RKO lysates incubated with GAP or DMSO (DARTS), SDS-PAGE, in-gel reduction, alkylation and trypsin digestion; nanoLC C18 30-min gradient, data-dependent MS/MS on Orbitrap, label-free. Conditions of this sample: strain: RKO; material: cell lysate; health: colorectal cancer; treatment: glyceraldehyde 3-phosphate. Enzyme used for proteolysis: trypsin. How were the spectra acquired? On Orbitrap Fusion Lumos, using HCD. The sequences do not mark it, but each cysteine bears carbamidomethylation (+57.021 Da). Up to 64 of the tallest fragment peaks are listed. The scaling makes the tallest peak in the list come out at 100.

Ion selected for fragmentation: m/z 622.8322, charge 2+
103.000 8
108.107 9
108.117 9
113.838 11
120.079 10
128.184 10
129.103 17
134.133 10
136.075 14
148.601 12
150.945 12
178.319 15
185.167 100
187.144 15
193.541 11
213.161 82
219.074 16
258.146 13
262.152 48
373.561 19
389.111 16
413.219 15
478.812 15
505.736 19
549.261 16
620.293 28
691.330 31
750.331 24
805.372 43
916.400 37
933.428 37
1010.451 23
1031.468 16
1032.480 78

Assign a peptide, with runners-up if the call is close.
VLVQNAAGSQ(+0.98)EK (good, 95%)

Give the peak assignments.
129.103 = y1-H2O, 185.167 = a2, 213.161 = b2, 258.146 = y2-H2O, 413.219 = internal VQNA, 549.261 = y5, 620.293 = y6, 691.330 = y7, 805.372 = y8, 916.400 = y9-NH3, 933.428 = y9, 1032.480 = y10

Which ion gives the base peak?
m/z 185.167 is a2: the first 2 residues (VL), charge 1+, minus CO.